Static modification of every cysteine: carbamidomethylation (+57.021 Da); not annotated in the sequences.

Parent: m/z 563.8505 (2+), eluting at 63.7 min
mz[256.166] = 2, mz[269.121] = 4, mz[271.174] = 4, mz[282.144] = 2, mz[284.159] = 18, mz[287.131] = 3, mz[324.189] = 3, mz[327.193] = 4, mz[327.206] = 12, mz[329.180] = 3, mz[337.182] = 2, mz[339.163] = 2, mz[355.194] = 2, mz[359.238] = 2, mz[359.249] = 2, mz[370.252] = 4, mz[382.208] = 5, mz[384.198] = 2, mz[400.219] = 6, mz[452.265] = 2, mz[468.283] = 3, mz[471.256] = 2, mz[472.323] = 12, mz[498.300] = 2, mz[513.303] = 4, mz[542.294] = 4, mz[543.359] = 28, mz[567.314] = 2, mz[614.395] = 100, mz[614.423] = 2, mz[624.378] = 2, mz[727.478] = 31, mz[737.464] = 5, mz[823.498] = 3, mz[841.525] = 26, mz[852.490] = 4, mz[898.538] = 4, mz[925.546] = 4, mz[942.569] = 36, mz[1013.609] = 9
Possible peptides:
#1 IATNIAALALR | 99%
Mods: none
Formula: C50H91N15O14
Calculated mass: 1125.6870 Da
Precursor error: -0.5 ppm
Matched intensity: 75%
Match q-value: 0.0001
Order taken from the database: A9-R11
Marked peaks: 614.40 -> y6, 942.57 -> y9, 727.48 -> y7, 543.36 -> y5, 841.53 -> y8, 472.32 -> y4, 1013.61 -> y10, 400.22 -> b4, 382.21 -> b4-H2O, 271.17 -> y2-NH3, 925.55 -> y9-NH3, 513.30 -> b5, 329.18 -> internal TNI, 256.17 -> internal IAA, 498.30 -> y10-H2O^2+, 359.24 -> y3, 567.31 -> b6-NH3

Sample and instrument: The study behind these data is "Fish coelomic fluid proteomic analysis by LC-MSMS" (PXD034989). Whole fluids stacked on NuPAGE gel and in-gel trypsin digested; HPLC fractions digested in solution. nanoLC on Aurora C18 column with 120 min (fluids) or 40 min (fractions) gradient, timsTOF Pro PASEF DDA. Digestion protease: trypsin. Which instrument? timsTOF Pro.